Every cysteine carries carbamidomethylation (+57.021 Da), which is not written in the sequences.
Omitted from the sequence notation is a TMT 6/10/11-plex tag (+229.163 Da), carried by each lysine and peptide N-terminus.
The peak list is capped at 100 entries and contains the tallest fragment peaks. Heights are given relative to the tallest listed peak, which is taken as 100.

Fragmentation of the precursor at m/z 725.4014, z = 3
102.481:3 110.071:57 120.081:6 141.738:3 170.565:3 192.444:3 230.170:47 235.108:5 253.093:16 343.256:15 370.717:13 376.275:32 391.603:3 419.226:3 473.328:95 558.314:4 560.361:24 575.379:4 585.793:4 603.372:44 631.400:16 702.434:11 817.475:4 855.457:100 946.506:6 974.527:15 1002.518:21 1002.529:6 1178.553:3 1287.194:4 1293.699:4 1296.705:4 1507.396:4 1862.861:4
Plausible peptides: {"LPYHDFILEDAASPK": 0.99}
PTMs: only the fixed ones
Chemical formula: C96[13C]8H158N20[15N]2O28
Calculated monoisotopic mass: 2173.1825 Da
Precursor error: -0.1 ppm
Backbone bonds with an ion: 13 of 14
Protein: TGF-beta receptor type-2 (TGFBR2, P37173)
Position in protein: 106-120
Taxon: Homo sapiens
Peak labels:
m/z 110.071: Imm-H
m/z 120.081: Imm-F
m/z 230.170: intact tag
m/z 253.093: int HD
m/z 343.256: b1
m/z 370.717: b4(2+)
m/z 376.275: y1
m/z 419.226: b5-18(2+)
m/z 473.328: y2
m/z 558.314: b7(2+)
m/z 560.361: y3
m/z 575.379: a3
m/z 603.372: b3
m/z 631.400: y4
m/z 702.434: y5
m/z 817.475: y6
m/z 855.457: b5
m/z 946.506: y7
m/z 974.527: a6
m/z 1002.529: b6

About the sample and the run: The sample was obtained from Homo sapiens. Lysate mix (HEK293, K-562, placenta, HepG2) incubated with kinobeads and inhibitor dose series (30 uM start, 5-fold dilution); TMT labelled, no offline fractionation, Orbitrap LC-MS/MS. Conditions of this sample: material: lysate mix of HEK293, K-562, HepG2 cells and placenta; method: kinobeads pull-down, TMT labelled. Digested with trypsin.